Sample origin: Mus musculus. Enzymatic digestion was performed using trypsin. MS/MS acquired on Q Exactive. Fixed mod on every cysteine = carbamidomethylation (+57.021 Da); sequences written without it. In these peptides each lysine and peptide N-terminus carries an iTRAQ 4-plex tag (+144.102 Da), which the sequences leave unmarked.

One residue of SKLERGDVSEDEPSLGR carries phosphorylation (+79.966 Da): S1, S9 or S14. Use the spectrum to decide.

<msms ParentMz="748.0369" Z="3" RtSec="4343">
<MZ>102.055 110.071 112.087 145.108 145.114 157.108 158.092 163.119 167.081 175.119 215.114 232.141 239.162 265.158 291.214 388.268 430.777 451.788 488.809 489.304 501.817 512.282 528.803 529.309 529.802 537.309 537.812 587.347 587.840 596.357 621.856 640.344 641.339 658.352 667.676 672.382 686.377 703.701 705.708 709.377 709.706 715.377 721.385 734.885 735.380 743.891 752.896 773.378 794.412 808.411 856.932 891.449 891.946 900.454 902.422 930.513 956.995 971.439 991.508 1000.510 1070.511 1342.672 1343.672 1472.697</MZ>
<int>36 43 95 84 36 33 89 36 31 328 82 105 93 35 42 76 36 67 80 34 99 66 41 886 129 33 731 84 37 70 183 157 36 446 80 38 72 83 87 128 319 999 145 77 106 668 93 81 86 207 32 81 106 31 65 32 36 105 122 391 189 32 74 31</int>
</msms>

The modification is assigned to S9: SKLERGDVS[Phospho]EDEPSLGR. S9 accounts for y5 at 529.309, y6 at 658.352 and y7 at 773.378, which S14 cannot do. A fit to b5(2+) at 451.788, b7(2+) at 537.812 and b8(2+) at 587.347 is obtained with S9 and not with S1.

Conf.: 99%
Ions assigned: 102.06: imm E | 112.09: imm R-NH3 | 145.11: tag ion | 157.11: y1-H2O | 158.09: y1-NH3 | 175.12: y1 | 215.11: y2-NH3 | 232.14: b1 | 265.16: y5(2+) | 451.79: b5(2+) | 512.28: y5-NH3 | 528.80: b7-H2O(2+) | 529.31: y5 | 537.81: b7(2+) | 587.35: b8(2+) | 621.86: b9-H3PO4(2+) | 640.34: y6-H2O | 658.35: y6 | 686.38: b10-H3PO4(2+) | 715.38: precursor-H3PO4(3+) | 743.89: b11-H3PO4(2+) | 773.38: y7 | 808.41: b12-H3PO4(2+) | 856.93: b13-H3PO4(2+) | 900.45: b14-H3PO4(2+) | 902.42: y8 | 957.00: b15-H3PO4(2+) | 971.44: y9-H3PO4 | 1070.51: y10-H3PO4